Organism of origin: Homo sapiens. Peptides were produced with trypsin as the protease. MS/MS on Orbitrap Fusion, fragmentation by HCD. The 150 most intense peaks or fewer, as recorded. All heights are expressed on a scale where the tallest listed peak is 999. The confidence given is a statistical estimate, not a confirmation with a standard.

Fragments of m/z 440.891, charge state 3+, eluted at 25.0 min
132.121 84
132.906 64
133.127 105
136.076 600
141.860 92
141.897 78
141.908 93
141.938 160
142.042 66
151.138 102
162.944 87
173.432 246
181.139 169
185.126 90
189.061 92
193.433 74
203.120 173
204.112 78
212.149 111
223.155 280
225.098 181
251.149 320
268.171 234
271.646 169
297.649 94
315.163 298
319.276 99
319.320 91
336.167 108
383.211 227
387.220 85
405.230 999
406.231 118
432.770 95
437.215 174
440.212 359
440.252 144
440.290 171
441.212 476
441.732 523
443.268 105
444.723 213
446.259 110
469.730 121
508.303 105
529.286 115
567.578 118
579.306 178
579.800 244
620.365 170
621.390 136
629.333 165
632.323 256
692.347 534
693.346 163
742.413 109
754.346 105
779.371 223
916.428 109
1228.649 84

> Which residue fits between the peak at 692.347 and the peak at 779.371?
Difference 87.024, in line with serine (S) (residue mass 87.032).

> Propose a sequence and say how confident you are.
YGR[Label:13C(6)]PPDSHHSR[Label:13C(6)] 0.99

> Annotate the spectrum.
* 181.14 = y1
* 268.17 = y2
* 405.23 = y3
* 203.12 = y3^2
* 271.65 = y4^2
* 629.33 = y5
* 315.16 = y5^2
* 469.73 = y8^2
* 579.31 = y10^2
* 383.21 = b3
* 692.35 = b6
* 779.37 = b7
* 916.43 = b8
* 251.15 = y2-NH3
* 387.22 = y3-H2O
* 225.10 = int SH
* 136.08 = immonium Y
* 406.23 = y3 M+1
* 693.35 = b6 M+1

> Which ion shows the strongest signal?
m/z 405.230 is due to y3, that is, the last 3 residues (HSR), charge 1+.

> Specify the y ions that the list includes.
y1, y2, y3, y4, y5, y8 and y10.